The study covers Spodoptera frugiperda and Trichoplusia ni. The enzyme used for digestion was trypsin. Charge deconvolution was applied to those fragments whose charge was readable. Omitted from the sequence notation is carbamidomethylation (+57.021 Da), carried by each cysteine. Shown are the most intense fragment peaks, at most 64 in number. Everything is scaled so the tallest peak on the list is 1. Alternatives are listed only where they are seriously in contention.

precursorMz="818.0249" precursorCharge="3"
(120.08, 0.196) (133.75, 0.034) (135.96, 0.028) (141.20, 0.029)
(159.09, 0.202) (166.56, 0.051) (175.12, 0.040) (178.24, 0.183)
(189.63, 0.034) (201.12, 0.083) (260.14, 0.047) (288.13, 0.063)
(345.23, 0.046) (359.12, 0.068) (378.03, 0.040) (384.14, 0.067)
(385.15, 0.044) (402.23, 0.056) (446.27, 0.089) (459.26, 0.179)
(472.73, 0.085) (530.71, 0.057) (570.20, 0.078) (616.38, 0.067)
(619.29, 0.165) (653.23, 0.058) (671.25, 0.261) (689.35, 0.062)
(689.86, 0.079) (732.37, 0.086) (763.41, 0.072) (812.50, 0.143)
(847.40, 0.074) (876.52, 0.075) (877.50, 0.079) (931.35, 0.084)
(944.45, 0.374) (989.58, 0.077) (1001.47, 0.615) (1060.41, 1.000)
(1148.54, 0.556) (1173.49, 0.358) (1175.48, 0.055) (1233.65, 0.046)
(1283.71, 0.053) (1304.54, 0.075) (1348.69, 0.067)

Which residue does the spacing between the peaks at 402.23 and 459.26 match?
They sit 57.03 apart, and that matches glycine (G) (residue mass 57.02).

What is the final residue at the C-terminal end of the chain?
That is lysine (K).

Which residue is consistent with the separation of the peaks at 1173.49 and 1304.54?
They sit 131.05 apart, and that matches methionine (M) (residue mass 131.04).

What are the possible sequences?
DMHGETPYEIMFGPDICGPGTK - high, 99%

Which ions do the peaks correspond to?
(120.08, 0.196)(imm. F) (133.75, 0.034)(?) (135.96, 0.028)(?) (141.20, 0.029)(?)
(159.09, 0.202)(?) (166.56, 0.051)(?) (175.12, 0.040)(?) (178.24, 0.183)(?)
(189.63, 0.034)(?) (201.12, 0.083)(?) (260.14, 0.047)(?) (288.13, 0.063)(?)
(345.23, 0.046)(?) (359.12, 0.068)(?) (378.03, 0.040)(?) (384.14, 0.067)(b3+)
(385.15, 0.044)(?) (402.23, 0.056)(y4+) (446.27, 0.089)(?) (459.26, 0.179)(y5+)
(472.73, 0.085)(y9++) (530.71, 0.057)(b9++) (570.20, 0.078)(b5+) (616.38, 0.067)(?)
(619.29, 0.165)(y6+) (653.23, 0.058)(b6-H2O+) (671.25, 0.261)(b6+) (689.35, 0.062)(?)
(689.86, 0.079)(?) (732.37, 0.086)(y7+) (763.41, 0.072)(?) (812.50, 0.143)(?)
(847.40, 0.074)(y8+) (876.52, 0.075)(?) (877.50, 0.079)(?) (931.35, 0.084)(?)
(944.45, 0.374)(y9+) (989.58, 0.077)(?) (1001.47, 0.615)(y10+) (1060.41, 1.000)(b9+)
(1148.54, 0.556)(y11+) (1173.49, 0.358)(b10+) (1175.48, 0.055)(?) (1233.65, 0.046)(?)
(1283.71, 0.053)(?) (1304.54, 0.075)(b11+) (1348.69, 0.067)(?)

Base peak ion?
m/z 1060.41, ion b9+, the first 9 residues (DMHGETPYE), charge 1+.

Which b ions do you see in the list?
b3, b5, b6, b9, b10 and b11.